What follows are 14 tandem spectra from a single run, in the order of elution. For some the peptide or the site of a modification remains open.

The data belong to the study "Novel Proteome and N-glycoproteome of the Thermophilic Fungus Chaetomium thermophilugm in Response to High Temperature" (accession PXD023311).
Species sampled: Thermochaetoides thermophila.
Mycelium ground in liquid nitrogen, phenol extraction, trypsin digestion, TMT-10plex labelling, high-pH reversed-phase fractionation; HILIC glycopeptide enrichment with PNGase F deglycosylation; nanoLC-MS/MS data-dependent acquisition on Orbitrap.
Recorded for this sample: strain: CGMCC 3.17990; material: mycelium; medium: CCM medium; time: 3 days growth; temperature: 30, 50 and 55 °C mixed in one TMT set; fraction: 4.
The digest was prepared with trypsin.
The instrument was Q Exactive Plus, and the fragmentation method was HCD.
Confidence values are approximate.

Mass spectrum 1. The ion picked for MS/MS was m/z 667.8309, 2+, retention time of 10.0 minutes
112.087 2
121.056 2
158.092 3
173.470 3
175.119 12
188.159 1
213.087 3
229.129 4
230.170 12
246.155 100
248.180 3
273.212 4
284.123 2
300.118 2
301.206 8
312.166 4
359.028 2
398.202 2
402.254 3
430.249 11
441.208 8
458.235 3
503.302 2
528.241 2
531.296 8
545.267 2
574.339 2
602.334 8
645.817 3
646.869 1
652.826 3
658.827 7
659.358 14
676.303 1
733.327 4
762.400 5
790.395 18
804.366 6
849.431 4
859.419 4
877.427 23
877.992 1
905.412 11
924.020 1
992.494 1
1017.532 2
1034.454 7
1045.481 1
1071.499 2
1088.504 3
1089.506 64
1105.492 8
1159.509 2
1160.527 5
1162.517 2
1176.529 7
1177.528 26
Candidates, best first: {"(tmt)-AETAGMSPDAR": "99%"}
Calculated mass: 1333.6499 Da
Species: Chaetomium thermophilum
Residues whose order the peaks leave open: P8-D9
Explained peaks: 112.087: immonium R-NH3, 158.092: y1-NH3, 175.119: y1, 213.087: int PD, 229.129: y2-NH3, 230.170: cleaved tag, 246.155: y2, 273.212: a1, 284.123: int PDA, 300.118: int SPD, 301.206: b1, 402.254: a2, 430.249: b2, 441.208: y4-NH3, 458.235: y4, 503.302: a3, 528.241: y5-NH3, 531.296: b3, 545.267: y5, 574.339: a4, 602.334: b4, 658.827: p-H2O^2, 659.358: b5, 676.303: y6, 733.327: y7, 762.400: a6, 790.395: b6, 804.366: y8, 849.431: a7, 859.419: b7-H2O, 877.427: b7, 905.412: y9, 1034.454: y10, 1071.499: b9-H2O, 1089.506: b9

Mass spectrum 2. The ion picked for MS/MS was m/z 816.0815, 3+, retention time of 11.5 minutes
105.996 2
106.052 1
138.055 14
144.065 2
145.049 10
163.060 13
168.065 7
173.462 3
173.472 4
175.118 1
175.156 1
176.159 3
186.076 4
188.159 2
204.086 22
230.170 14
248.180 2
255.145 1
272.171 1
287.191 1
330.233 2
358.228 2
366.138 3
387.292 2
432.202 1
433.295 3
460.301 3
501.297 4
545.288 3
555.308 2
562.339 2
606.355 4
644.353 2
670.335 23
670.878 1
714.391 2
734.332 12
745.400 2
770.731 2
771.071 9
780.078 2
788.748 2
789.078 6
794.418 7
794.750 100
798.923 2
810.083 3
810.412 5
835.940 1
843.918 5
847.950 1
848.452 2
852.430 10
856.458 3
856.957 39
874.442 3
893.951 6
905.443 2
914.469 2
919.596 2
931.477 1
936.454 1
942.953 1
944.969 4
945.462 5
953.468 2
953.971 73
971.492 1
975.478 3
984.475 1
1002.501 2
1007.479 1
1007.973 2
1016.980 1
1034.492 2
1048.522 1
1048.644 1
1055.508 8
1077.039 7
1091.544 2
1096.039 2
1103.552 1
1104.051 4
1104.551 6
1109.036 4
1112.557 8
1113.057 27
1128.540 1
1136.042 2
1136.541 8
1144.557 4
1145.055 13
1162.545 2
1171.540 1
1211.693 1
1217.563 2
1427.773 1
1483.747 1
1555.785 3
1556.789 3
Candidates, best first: {"(tmt)-GAM(ox)NDPSTSEYEK(tmt)E(cam)K(tmt)": "40%", "another sequence or form": "60%"}
Explained peaks: 230.170: cleaved tag, 287.191: b1, 330.233: a2, 358.228: b2, 460.301: y3^2, 555.308: b4-CH4SO, 562.339: y2, 606.355: y5^2, 670.335: b5-CH4SO, 670.878: y6^2, 714.391: y7^2, 734.332: b5, 794.750: p-CH4SO^3, 810.083: p-H2O^3, 810.412: p-NH3^3, 847.950: y10-H2O^2, 848.452: y10-NH3^2, 856.957: y10^2, 914.469: y11^2, 919.596: y3, 942.953: b13^2, 971.492: y12^2, 1048.644: y4, 1171.540: b10-CH4SO, 1211.693: y5, 1427.773: y7

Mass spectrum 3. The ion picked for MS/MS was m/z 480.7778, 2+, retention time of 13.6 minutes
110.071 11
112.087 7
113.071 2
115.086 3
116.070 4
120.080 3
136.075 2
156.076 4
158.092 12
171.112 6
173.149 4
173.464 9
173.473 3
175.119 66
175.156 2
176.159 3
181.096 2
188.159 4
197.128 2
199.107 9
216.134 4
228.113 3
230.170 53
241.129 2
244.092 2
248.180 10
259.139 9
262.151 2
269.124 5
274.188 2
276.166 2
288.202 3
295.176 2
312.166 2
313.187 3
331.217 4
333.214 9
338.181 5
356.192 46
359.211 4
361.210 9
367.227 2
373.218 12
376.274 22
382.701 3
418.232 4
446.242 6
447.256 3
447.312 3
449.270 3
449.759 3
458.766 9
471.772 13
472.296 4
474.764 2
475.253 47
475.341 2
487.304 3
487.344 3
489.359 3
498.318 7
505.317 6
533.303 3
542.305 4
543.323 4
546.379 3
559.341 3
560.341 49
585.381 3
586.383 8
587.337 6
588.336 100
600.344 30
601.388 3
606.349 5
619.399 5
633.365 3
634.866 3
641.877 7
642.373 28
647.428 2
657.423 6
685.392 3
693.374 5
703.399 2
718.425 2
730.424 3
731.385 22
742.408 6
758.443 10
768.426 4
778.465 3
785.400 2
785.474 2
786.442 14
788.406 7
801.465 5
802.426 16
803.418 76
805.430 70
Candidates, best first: {"(tmt)-MGGIPTR": "95%"}
Calculated mass: 959.5425 Da
Species: Chaetomium thermophilum
Residues whose order the peaks leave open: none
Explained peaks: 112.087: immonium R-NH3, 158.092: y1-NH3, 175.119: y1, 230.170: cleaved tag, 259.139: y2-NH3, 276.166: y2, 333.214: a1, 356.192: y3-NH3, 361.210: b1, 373.218: y3, 418.232: b2, 447.256: a3, 471.772: p-H2O^2, 475.253: b3, 543.323: y5, 560.341: a4, 588.336: b4, 600.344: y6, 685.392: b5, 758.443: a6, 768.426: b6-H2O, 786.442: b6

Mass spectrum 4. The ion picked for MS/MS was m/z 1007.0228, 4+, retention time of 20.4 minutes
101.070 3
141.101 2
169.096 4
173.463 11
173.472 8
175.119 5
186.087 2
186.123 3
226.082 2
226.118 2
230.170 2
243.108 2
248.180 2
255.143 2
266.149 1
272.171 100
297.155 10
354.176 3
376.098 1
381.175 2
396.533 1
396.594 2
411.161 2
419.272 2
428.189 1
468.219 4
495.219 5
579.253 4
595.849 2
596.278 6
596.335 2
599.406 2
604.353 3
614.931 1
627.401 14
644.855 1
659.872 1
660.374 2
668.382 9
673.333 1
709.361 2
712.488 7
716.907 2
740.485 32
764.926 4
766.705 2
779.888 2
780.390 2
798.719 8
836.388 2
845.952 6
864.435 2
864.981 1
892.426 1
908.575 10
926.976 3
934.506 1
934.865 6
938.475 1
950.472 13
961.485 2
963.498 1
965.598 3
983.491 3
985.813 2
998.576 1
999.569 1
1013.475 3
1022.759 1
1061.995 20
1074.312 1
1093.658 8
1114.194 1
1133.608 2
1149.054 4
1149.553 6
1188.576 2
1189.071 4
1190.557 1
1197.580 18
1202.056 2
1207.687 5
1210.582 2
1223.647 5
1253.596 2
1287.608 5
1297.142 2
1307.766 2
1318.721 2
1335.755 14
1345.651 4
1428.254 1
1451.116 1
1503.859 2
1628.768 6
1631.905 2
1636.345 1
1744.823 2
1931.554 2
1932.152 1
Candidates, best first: {"(tmt)-LGLNLPAGQNQPAQPPANN(deam)GGQVPGGDRPAQAPGAPDPR": "85%", "another sequence or form": "15%"}
Calculated mass: 4024.0466 Da
Species: Chaetomium thermophilum
Residues whose order the peaks leave open: L1-N4, P6-A7, P12-Q14, P16-N19, G20-V23, P24-A32, P33-D37
Explained peaks: 101.070: immonium Q, 141.101: int PA-CO, 169.096: int PA, 175.119: y1, 186.087: int GQ, 226.118: int QP, 230.170: cleaved tag, 243.108: int QN, 255.143: y2-NH3, 266.149: int PPA, 272.171: y2, 297.155: int QPA, 354.176: int PAGQ, 381.175: int APDP, 428.189: int GQNQ, 468.219: int QNQP, 495.219: int PPANN(deam), 596.278: int PAGQNQ, 599.406: a4, 627.401: b4, 709.361: y7, 712.488: a5, 740.485: b5, 779.888: y16^2, 780.390: y16^2 isotope, 798.719: y25^3, 908.575: b7, 950.472: y20^2, 961.485: y10-H2O, 965.598: b8, 1093.658: b9, 1149.054: y24^2, 1149.553: y24^2 isotope, 1188.576: y25-H2O^2, 1189.071: y25-NH3^2, 1197.580: y25^2, 1207.687: b10, 1307.766: a11, 1318.721: b11-NH3, 1335.755: b11, 1345.651: y28^2, 1631.905: b14

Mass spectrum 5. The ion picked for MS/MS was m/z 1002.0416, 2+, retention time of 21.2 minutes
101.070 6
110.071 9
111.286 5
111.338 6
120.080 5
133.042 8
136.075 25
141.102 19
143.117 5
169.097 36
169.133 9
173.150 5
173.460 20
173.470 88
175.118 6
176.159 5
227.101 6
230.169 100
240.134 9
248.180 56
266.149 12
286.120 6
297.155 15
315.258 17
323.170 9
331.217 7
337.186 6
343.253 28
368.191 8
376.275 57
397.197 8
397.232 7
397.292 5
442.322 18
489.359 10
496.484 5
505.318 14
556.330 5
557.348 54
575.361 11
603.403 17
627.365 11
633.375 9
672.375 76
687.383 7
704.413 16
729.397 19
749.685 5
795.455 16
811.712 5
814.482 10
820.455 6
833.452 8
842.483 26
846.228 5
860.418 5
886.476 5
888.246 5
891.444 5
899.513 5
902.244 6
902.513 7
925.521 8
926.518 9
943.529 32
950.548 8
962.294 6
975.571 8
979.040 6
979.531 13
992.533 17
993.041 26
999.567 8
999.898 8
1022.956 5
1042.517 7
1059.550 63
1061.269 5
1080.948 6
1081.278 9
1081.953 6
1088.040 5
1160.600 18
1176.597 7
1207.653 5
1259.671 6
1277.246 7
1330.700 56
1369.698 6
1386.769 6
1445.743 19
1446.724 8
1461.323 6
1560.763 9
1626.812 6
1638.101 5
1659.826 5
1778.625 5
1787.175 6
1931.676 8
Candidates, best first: {"(tmt)-LVDDGLTPEEAQEK(tmt) isolated at M+1": "99%"}
Calculated mass: 2001.0672 Da
Species: Chaetomium thermophilum
Residues whose order the peaks leave open: P8-E9
Explained peaks: 101.070: immonium Q, 227.101: int PE, 230.169: cleaved tag, 315.258: a1, 343.253: b1, 376.275: y1, 442.322: b2, 505.318: y2, 557.348: b3, 633.375: y3, 672.375: b4, 687.383: y4-NH3, 704.413: y4, 729.397: b5, 814.482: a6, 833.452: y5, 842.483: b6, 925.521: b7-H2O, 926.518: b7-H2O isotope, 943.529: b7, 992.533: p-H2O^2, 993.041: p-H2O^2 isotope, 1042.517: y7-NH3, 1059.550: y7, 1160.600: y8, 1330.700: y10, 1369.698: b11, 1445.743: y11, 1560.763: y12, 1626.812: b13, 1659.826: y13

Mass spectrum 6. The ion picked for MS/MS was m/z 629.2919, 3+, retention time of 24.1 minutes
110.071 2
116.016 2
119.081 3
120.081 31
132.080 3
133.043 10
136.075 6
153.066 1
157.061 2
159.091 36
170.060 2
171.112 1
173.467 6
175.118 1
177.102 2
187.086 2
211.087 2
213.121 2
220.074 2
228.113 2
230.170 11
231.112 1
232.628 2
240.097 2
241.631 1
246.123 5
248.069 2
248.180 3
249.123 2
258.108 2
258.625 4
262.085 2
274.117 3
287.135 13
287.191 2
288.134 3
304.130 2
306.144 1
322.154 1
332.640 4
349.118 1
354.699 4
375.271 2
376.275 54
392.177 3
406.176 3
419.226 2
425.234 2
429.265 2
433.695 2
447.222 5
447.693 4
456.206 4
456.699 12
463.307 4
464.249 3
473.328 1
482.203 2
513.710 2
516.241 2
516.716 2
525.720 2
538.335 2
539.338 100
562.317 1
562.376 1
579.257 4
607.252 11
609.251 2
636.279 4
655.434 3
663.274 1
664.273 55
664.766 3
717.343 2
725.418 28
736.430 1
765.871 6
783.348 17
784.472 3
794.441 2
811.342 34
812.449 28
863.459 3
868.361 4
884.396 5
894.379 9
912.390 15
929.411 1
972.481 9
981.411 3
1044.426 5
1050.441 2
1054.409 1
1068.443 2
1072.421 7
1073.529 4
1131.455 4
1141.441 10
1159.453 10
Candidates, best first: {"(tmt)-GC(cam)C(cam)GFTC(cam)SWYK(tmt) isolated at M+2": "99%"}
Calculated mass: 1882.8570 Da
Species: Chaetomium thermophilum
Residues whose order the peaks leave open: none
Explained peaks: 120.081: immonium F, 133.043: immonium C(cam), 136.075: immonium Y, 159.091: immonium W, 220.074: int C(cam)S-CO, 230.170: cleaved tag, 231.112: int FT-H2O, 246.123: int SW-CO, 248.069: int C(cam)S, 249.123: int FT, 262.085: int TC(cam), 274.117: int SW, 287.191: b1, 288.134: int GFT-H2O, 306.144: int GFT, 349.118: int TC(cam)S, 354.699: y3-NH3^2, 376.275: y1, 419.226: a2, 447.222: b2, 539.338: y2, 579.257: a3, 607.252: b3, 636.279: a4, 664.273: b4, 725.418: y3, 783.348: a5, 794.441: y4-H2O, 811.342: b5, 812.449: y4, 884.396: a6, 894.379: b6-H2O, 912.390: b6, 972.481: y5, 1044.426: a7, 1054.409: b7-H2O, 1072.421: b7, 1073.529: y6, 1131.455: a8, 1141.441: b8-H2O, 1159.453: b8

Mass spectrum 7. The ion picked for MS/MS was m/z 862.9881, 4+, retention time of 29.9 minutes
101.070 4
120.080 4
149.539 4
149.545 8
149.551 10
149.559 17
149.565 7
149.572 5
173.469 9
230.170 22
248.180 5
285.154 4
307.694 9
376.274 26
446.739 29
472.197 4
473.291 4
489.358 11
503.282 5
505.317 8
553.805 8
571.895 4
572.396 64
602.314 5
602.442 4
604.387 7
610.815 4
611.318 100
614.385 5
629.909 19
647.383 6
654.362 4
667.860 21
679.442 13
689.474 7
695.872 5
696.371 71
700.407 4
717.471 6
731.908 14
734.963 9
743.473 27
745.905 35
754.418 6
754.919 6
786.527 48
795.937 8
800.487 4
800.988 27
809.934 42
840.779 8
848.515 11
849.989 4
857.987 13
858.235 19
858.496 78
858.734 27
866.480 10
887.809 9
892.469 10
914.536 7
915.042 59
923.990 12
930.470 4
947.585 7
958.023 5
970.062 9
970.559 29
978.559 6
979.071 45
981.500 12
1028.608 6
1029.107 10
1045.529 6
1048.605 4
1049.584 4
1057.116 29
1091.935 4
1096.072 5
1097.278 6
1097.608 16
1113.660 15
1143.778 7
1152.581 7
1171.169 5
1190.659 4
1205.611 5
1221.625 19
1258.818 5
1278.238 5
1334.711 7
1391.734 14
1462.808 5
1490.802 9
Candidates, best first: {"(tmt)-IRDYDLTDLGVQLDDQVDK(tmt)PSLIK(tmt) isolated at M+2": "99%"}
Calculated mass: 3445.9277 Da
Species: Chaetomium thermophilum
Residues whose order the peaks leave open: I1-D3, Y4-D5
Explained peaks: 101.070: immonium Q, 230.170: cleaved tag, 285.154: int GVQ, 307.694: b3^2, 376.274: y1, 446.739: b5^2, 473.291: int DK(tmt), 489.358: y2, 503.282: b6^2, 553.805: b7^2, 572.396: y6^2, 602.314: b8-H2O^2, 602.442: y3, 611.318: b8^2, 614.385: b3, 629.909: y7^2, 667.860: b9^2, 679.442: y8^2, 689.474: y4, 696.371: b10^2, 734.963: y9-NH3^2, 743.473: y9^2, 745.905: b11^2, 786.527: y5, 800.988: y10^2, 809.934: b12^2, 849.989: y11-NH3^2, 857.987: p-H2O^4, 858.235: p-NH3^4, 858.496: y11^2, 866.480: b13^2, 887.809: b19^3, 892.469: b5, 915.042: y12^2, 923.990: b14^2, 970.062: y13-H2O^2, 970.559: y13-NH3^2, 979.071: y13^2, 981.500: b15^2, 1028.608: y14^2, 1029.107: y14^2 isotope, 1045.529: b16^2, 1048.605: y15-NH3^2, 1057.116: y15^2, 1113.660: y16^2, 1143.778: y6, 1152.581: b18^2, 1171.169: y17^2, 1221.625: b8, 1258.818: y7, 1278.238: y19^2, 1334.711: b9, 1391.734: b10, 1462.808: a11, 1490.802: b11

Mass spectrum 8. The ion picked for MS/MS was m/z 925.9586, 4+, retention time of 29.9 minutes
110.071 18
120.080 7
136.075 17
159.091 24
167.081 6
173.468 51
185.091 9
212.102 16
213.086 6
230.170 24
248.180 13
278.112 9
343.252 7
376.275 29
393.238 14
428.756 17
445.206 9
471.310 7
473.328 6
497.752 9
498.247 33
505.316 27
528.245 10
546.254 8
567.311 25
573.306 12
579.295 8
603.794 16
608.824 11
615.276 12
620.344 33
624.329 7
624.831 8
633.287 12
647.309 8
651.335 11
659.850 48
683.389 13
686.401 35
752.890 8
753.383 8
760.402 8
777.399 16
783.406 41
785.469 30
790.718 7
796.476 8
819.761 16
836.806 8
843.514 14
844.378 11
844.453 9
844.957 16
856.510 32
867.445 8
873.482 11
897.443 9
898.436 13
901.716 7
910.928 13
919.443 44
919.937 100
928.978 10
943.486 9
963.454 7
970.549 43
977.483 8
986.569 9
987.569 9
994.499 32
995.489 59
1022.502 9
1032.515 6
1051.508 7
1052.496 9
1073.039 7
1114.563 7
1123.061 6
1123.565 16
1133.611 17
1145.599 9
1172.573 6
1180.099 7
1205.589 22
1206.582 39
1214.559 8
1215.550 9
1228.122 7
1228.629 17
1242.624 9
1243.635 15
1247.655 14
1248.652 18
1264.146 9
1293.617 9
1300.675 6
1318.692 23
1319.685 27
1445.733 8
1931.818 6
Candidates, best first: {"(tmt)-GLATNVANYNAWSIASPPSYTSPNPN(deam)YDEK(tmt)": "95%"}
Calculated mass: 3699.8099 Da
Species: Chaetomium thermophilum
Residues whose order the peaks leave open: G1-A3, T4-N5, W12-A15, P17-T21, P23-N24
Explained peaks: 136.075: immonium Y, 159.091: immonium W, 167.081: int SP-H2O, 185.091: int SP, 212.102: int PN, 213.086: int PN(deam), 230.170: cleaved tag, 278.112: int NY, 376.275: y1, 445.206: int PPSY, 471.310: b3, 498.247: y6^2, 505.316: y2, 546.254: int PPSYT, 603.794: y8^2, 620.344: y3, 633.287: int PPSYTS, 647.309: y9^2, 686.401: b5, 783.406: y4, 785.469: b6, 856.510: b7, 898.436: y5, 910.928: y14-H2O^2, 919.937: y14^2, 963.454: y15^2, 970.549: b8, 977.483: y6-H2O, 995.489: y6, 1133.611: b9, 1206.582: y8, 1247.655: b10, 1248.652: b10 isotope, 1293.617: y9, 1300.675: b11-H2O, 1318.692: b11, 1319.685: b11 isotope

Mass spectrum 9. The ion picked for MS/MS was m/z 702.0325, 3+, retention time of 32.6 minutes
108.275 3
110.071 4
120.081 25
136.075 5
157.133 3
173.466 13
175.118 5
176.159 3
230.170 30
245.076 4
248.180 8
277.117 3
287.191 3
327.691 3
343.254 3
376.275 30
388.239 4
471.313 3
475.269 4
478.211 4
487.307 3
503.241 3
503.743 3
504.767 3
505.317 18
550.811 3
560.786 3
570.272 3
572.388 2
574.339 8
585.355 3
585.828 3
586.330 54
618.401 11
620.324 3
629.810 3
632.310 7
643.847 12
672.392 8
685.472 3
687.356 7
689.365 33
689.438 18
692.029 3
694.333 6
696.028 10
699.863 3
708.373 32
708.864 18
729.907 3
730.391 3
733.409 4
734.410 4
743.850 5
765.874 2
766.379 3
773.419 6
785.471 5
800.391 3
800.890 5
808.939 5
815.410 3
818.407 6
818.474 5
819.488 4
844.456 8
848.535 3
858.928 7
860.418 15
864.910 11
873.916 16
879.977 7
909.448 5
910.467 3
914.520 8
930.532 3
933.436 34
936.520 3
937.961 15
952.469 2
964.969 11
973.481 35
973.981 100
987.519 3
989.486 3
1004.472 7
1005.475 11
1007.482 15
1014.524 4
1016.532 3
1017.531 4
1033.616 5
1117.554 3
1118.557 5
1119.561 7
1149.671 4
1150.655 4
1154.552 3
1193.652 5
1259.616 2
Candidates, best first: {"(tmt)-GTSVDEDALFEALEK(tmt) with a sodium ion in place of a proton (+21.982 Da) (unlocalised)": "90%"}
Species: Chaetomium thermophilum
Explained peaks: 120.081: immonium F, 230.170: cleaved tag, 287.191: b1, 376.275: y1, 388.239: b2, 475.269: b3, 487.307: y2-H2O, 505.317: y2, 550.811: y7^2, 574.339: b4, 586.330: y8^2, 618.401: y3, 643.847: y9^2, 689.365: b5, 689.438: y4, 696.028: p-H2O^3, 765.874: y11^2, 766.379: y11^2 isotope, 800.391: b6-H2O, 815.410: y12^2, 818.407: b6, 858.928: y13^2, 909.448: y14^2, 933.436: b7, 1004.472: b8, 1117.554: b9

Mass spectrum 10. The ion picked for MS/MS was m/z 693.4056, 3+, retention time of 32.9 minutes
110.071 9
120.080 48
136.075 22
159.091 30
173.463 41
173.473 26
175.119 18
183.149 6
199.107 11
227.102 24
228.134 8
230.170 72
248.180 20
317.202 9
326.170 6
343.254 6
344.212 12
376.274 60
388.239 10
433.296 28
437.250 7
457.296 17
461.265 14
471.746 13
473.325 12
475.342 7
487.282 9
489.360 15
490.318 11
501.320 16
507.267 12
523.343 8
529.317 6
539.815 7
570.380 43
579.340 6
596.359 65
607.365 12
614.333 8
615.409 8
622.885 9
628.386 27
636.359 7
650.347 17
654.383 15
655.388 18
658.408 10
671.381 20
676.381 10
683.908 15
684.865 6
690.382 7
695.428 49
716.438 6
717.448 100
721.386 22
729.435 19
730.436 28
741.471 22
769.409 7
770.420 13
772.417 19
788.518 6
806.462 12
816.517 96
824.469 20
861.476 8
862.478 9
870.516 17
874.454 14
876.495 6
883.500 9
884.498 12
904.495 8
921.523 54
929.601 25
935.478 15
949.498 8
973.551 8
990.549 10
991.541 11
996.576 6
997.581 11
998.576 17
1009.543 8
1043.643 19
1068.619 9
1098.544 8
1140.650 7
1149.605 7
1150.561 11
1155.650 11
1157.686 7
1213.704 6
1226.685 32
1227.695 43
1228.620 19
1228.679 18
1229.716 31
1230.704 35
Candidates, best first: not identified

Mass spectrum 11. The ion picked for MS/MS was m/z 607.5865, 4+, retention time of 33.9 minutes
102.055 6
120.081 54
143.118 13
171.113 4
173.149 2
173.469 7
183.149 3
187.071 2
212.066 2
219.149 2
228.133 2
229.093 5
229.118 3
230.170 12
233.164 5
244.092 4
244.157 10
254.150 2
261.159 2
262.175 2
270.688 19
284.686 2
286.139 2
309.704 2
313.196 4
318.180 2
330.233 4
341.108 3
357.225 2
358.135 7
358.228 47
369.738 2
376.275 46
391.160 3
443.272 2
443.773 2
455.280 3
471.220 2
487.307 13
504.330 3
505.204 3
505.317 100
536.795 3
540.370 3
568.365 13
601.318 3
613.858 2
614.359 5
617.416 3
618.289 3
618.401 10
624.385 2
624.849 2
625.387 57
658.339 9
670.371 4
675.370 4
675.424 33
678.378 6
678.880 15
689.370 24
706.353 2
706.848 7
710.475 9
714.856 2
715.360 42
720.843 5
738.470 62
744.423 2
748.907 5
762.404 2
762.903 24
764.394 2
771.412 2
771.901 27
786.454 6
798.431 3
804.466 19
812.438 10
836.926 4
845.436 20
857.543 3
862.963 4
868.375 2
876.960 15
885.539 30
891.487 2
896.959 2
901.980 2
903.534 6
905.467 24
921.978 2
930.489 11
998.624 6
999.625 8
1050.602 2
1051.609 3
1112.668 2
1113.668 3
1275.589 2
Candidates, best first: {"(tmt)-QPIGLFINNEFVEGIEK(tmt), carrying a sodium ion in place of a proton (+21.982 Da) at an undetermined site": "90%"}
Species: Chaetomium thermophilum
Explained peaks: 102.055: immonium E, 120.081: immonium F, 143.118: int IG-CO, 171.113: int IG, 187.071: int EG, 228.133: int IN, 229.093: int NN, 229.118: int VE, 230.170: cleaved tag, 233.164: int LF-CO, 244.157: y2-H2O^2, 261.159: int LF, 286.139: int VEG, 309.704: y3^2, 318.180: int GLF, 330.233: a1, 358.228: b1, 376.275: y1, 455.280: b2, 487.307: y2-H2O, 505.317: y2, 540.370: a3, 568.365: b3, 601.318: y8^2, 618.401: y3, 625.387: b4, 658.339: y9^2, 675.424: y4, 706.353: y10-H2O^2, 706.848: y10-NH3^2, 710.475: a5, 715.360: y10^2, 738.470: b5, 762.903: y11-H2O^2, 771.901: y11^2, 786.454: y5-H2O, 804.466: y5, 836.926: y12-NH3^2, 845.436: y12^2, 857.543: a6, 885.539: b6, 901.980: y13^2, 903.534: y6, 921.978: y14-NH3^2, 930.489: y14^2, 998.624: b7, 1050.602: y7, 1112.668: b8, 1113.668: b8 isotope

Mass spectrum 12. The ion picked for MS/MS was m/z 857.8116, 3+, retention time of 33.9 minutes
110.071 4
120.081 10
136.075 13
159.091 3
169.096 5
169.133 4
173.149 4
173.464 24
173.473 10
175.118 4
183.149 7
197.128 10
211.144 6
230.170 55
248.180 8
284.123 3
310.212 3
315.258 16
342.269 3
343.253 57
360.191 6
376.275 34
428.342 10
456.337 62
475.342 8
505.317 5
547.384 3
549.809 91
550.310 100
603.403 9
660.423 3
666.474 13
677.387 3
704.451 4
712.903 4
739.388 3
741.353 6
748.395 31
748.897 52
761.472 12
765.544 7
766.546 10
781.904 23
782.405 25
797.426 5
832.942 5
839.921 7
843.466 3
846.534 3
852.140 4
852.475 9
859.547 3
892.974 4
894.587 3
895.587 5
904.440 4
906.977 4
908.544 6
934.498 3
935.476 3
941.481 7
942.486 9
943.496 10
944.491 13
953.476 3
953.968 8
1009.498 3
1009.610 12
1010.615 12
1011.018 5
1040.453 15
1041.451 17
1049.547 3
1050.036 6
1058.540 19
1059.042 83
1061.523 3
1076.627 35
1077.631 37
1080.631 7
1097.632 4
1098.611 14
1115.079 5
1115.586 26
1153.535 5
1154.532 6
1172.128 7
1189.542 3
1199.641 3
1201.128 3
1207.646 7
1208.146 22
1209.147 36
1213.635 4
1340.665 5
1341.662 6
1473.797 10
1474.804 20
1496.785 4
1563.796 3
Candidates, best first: no peptide assigned

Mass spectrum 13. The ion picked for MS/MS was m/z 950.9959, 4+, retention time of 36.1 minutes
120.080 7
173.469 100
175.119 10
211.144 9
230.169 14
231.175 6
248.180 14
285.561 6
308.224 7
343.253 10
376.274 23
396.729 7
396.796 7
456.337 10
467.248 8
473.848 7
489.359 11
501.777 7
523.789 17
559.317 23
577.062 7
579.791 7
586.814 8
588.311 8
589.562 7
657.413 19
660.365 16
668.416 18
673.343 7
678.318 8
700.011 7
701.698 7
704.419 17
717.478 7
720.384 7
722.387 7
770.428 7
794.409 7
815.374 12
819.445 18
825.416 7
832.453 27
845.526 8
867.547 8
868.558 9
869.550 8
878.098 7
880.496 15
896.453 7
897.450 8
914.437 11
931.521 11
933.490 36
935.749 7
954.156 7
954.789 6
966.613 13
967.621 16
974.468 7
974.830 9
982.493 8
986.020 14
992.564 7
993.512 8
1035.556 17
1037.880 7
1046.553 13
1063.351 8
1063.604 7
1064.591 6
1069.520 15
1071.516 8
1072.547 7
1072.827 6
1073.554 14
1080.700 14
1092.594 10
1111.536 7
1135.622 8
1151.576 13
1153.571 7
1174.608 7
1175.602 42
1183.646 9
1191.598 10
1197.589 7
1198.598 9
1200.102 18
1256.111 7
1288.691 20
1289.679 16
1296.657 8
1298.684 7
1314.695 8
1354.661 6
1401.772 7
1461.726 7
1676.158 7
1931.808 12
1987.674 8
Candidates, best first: {"(tmt)-ITPYDNLELLPPPSADFLASQLEDVTATPISSR isolated at M+1": "85%", "another sequence or form": "15%"}
Calculated mass: 3798.9770 Da
Species: Chaetomium thermophilum
Residues whose order the peaks leave open: T2-Y4, P12-D24, T26-A27, P29-S32
Explained peaks: 120.080: immonium F, 175.119: y1, 230.169: cleaved tag, 343.253: b1, 559.317: y5, 579.791: y11-NH3^2, 660.365: y6, 704.419: b4, 819.445: b5, 832.453: y8, 931.521: y9, 933.490: b6, 1046.553: b7, 1151.576: y22^2, 1175.602: b8, 1191.598: y23-NH3^2, 1200.102: y23^2, 1288.691: b9, 1401.772: b10

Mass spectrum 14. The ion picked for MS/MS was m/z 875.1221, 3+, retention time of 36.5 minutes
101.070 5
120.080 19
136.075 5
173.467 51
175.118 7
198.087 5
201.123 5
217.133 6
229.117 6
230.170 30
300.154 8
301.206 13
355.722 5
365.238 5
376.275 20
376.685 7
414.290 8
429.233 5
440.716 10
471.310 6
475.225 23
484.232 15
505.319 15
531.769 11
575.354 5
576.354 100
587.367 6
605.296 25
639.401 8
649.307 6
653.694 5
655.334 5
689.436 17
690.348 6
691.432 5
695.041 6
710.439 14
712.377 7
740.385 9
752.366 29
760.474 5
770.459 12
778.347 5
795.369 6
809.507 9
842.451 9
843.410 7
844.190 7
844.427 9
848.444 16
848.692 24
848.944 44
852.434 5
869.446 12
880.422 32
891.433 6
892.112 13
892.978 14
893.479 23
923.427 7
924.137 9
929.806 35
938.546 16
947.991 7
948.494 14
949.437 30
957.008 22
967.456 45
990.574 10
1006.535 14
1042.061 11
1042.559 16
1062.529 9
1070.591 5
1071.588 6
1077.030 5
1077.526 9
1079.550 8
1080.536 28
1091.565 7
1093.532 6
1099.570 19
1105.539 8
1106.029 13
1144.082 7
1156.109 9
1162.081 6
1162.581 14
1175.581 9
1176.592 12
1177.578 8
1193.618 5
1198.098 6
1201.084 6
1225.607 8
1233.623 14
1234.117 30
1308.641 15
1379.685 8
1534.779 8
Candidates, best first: unidentified